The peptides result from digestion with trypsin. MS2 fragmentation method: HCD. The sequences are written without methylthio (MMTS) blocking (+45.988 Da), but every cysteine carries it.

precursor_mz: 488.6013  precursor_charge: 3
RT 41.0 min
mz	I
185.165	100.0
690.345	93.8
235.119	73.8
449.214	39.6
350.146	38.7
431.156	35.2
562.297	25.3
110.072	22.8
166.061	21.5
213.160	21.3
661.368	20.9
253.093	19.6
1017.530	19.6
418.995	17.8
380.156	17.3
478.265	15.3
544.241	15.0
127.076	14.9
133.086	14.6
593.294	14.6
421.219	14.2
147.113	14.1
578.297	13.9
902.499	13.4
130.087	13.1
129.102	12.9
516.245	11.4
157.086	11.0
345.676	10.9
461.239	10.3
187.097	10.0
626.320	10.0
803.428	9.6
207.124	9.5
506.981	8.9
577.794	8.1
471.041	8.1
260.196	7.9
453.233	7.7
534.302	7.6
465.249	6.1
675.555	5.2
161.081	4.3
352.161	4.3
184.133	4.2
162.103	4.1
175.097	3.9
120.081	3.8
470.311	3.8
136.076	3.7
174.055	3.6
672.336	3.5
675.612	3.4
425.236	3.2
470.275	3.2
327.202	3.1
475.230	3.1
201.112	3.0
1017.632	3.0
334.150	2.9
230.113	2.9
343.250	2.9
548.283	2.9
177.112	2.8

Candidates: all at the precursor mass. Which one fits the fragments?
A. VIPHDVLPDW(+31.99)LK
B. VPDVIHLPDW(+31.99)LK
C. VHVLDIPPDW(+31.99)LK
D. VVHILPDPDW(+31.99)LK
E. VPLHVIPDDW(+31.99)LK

The answer is A.

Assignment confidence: 0.90
Fragment annotation: 147.113 is y_1 | 260.196 is y_2 | 478.265 is y_3 | 593.294 is y_4 | 690.345 is y_5 | 345.676 is y_5++ | 803.428 is y_6 | 902.499 is y_7 | 1017.530 is y_8 | 577.794 is y_9++ | 626.320 is y_10++ | 213.160 is b_2 | 562.297 is b_5 | 661.368 is b_6 | 129.102 is y_1-H2O | 130.087 is y_1-NH3 | 461.239 is y_3-NH3 | 672.336 is y_5-H2O | 185.165 is a_2 | 534.302 is a_5 | 207.124 is int PH-CO | 235.119 is int PH | 253.093 is int HD | 350.146 is int PHD | 352.161 is int HDV | 425.236 is int DVLP | 431.156 is int PDW(+31.99) | 449.214 is int PHDV | 465.249 is int HDVL | 544.241 is int LPDW(+31.99) | 110.072 is Imm-H